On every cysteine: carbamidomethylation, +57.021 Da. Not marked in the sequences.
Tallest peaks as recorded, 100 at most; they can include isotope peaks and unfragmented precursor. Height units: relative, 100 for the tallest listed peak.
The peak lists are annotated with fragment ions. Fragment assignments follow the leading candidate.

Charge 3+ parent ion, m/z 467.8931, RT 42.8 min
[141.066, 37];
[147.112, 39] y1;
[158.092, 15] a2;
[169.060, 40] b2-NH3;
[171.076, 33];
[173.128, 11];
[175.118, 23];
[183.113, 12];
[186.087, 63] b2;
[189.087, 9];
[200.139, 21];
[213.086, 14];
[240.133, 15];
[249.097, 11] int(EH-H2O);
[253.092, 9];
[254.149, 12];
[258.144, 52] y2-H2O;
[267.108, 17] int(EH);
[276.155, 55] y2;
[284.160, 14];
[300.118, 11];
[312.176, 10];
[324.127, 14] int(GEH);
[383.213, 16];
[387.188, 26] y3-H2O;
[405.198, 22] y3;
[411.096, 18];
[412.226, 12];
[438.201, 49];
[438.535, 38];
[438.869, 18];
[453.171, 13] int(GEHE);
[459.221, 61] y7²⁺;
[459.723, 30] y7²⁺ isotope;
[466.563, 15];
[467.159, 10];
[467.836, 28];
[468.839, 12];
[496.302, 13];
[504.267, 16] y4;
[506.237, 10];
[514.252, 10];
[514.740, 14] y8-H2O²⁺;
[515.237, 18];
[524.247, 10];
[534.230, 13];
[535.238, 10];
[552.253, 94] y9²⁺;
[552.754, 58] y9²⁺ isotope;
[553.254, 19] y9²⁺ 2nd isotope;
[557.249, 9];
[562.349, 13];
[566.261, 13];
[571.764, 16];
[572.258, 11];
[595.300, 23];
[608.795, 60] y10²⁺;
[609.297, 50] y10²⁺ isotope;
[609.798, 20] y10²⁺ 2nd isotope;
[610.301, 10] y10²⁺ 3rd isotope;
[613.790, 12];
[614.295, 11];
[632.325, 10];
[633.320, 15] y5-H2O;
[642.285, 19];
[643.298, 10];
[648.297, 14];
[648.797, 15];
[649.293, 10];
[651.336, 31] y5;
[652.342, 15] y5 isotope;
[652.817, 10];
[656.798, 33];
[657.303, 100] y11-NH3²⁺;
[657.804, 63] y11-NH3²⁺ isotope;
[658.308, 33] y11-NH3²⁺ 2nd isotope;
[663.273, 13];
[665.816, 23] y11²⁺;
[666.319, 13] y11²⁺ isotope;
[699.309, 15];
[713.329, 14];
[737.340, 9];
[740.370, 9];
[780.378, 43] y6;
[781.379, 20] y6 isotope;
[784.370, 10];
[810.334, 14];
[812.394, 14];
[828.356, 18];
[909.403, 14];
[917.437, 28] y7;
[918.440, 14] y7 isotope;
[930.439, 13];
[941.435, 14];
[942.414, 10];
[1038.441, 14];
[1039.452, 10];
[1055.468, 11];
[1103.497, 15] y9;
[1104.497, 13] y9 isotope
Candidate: ANLGEHEFVEEK
Reliability: very high
Also possible: none close
Formula: C61H92N16O22
Monoisotopic mass: 1400.6572 Da
Precursor mass error: +0.2 ppm
Matched intensity: 56%
Backbone bonds with an ion: 10 of 11
Organism: Homo sapiens
Observed mass: 1400.657 Da
Residues whose order the peaks leave open: G4-E5

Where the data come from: Sample source (organism): Homo sapiens. Conditions of this sample: strain: NB4; material: cells; medium: RPMI-1640; method: label-free nanoLC-MS/MS, Q Exactive, Top10 HCD. Fragmentation used: HCD.